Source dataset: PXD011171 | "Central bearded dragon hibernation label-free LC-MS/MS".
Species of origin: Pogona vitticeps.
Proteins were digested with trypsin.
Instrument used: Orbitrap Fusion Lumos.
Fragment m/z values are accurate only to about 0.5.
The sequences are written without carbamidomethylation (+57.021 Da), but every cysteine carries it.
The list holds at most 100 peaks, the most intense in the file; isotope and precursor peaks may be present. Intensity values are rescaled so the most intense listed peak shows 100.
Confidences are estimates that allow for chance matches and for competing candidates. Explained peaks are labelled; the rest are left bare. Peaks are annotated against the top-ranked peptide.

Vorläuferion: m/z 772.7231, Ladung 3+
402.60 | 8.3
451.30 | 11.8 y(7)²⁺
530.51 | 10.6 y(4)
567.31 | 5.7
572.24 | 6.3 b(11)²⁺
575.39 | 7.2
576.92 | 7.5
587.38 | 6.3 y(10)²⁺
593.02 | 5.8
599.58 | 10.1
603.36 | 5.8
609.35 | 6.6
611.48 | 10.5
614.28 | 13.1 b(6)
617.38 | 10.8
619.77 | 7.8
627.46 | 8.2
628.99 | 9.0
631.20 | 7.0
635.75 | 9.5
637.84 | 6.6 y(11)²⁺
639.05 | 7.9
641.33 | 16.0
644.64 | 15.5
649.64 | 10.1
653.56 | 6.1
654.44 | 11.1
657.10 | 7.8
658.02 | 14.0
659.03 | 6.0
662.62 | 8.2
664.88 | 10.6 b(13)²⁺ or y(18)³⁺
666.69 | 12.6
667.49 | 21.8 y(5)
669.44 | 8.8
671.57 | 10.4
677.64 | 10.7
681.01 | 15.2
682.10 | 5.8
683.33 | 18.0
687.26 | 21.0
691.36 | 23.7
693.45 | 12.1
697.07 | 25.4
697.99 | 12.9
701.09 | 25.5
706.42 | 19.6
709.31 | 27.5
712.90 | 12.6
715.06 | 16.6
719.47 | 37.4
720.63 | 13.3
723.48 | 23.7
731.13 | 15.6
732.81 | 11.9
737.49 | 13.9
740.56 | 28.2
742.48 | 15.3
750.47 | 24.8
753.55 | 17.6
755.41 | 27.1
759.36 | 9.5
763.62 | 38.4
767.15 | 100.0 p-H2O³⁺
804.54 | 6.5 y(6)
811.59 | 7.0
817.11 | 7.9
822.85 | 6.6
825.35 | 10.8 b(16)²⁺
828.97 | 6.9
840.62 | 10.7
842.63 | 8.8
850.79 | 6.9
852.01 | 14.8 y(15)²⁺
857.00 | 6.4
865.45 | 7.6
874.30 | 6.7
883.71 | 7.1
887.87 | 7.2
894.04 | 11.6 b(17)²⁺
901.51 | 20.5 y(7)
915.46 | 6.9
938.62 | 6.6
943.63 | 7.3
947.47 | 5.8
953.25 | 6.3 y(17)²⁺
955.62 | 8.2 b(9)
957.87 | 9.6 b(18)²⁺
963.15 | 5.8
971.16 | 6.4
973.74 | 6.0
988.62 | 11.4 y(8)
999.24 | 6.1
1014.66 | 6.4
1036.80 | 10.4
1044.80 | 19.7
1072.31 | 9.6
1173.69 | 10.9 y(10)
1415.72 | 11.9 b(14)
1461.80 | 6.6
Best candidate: ARPSSDLNNSTGQSPHHKVQR, near certain, 99%
PTMs: none | Formula: C94H154N36O33 | Precursor mass error: -0.2 ppm | Intensity explained: 24% | Cleavages seen: 11 of 20 | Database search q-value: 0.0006 | Observed mass: 2315.147 Da